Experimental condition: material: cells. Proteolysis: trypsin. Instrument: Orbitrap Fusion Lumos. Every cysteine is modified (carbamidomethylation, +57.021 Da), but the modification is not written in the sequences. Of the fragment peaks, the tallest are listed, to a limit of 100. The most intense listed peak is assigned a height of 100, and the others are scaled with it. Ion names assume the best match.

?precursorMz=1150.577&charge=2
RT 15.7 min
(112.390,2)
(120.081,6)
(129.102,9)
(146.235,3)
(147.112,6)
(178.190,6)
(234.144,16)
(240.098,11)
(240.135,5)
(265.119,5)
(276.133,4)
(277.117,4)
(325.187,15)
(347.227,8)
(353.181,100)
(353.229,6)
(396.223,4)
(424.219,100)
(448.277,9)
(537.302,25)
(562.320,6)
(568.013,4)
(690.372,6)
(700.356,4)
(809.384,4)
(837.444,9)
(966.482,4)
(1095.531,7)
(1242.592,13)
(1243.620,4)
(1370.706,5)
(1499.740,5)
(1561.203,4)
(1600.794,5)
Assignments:
147.112,y1 +K
234.144,y2 +S
347.227,y3 +L
448.277,y4 +T
562.320,y5 +N
690.372,y6 +Q
837.444,y7 +F
966.482,y8 +E
1095.531,y9 +E
1242.592,y10 +F
1370.706,y11 +K
1499.740,y12 +E
1600.794,y13 +T
240.098,b2 +(pyro)-QQ
353.181,b3 +L
424.219,b4 +A
537.302,b5 +L
700.356,b6 +Y
129.102,y1-18
325.187,a3
396.223,a4
265.119,int YT
276.133,int FQ
277.117,int FE
120.081,immonium F
Interpretation: (pyro)-QQLALYTEKFEEFQNTLSK 0.99
Molecular formula: C105H158N24O34
Calculated mass: 2299.1372 Da
Stretches of unproven order: Q1-Q2